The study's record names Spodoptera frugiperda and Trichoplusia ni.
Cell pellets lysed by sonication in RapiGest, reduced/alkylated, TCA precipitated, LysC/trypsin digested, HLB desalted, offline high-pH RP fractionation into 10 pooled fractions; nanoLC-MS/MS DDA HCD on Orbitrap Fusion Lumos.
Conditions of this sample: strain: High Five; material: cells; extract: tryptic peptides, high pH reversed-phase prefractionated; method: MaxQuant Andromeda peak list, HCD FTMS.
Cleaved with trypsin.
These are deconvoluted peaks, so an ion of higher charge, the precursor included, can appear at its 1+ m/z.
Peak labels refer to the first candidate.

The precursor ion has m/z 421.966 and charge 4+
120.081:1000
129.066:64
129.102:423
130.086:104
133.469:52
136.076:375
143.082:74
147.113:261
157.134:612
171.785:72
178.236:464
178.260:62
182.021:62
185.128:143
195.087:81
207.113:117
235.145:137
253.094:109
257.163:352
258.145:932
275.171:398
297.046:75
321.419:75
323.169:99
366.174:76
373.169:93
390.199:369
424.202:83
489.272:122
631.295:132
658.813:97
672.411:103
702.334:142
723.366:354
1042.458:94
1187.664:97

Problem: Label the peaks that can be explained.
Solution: y1 = 147.113 | y2 = 275.171 | y3 = 390.199 | y4 = 489.272 | y6 = 723.366 | y11(2+) = 658.813 | b2 = 185.128 | y1-H2O = 129.102 | y1-NH3 = 130.086 | y2-H2O = 257.163 | y2-NH3 = 258.145 | y3-NH3 = 373.169 | a2 = 157.134 | internal-AA = 143.082 | internal-HG = 195.087 | internal-DH = 253.094 | immonium F = 120.081

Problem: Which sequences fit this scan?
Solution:
#1 LAAIDHGHFSFVDQK 99%

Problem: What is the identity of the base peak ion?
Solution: m/z 120.081: immonium F, the immonium ion of phenylalanine.

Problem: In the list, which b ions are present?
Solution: b2.

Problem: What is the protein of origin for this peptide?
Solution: SFRICE_004800 (SFRICE_004800, A0A2H1V3X9, Spodoptera frugiperda), residues 311 to 325 (not unique: other genes encoding it, 2).

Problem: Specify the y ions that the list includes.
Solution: y1, y2, y3, y4, y6 and y11.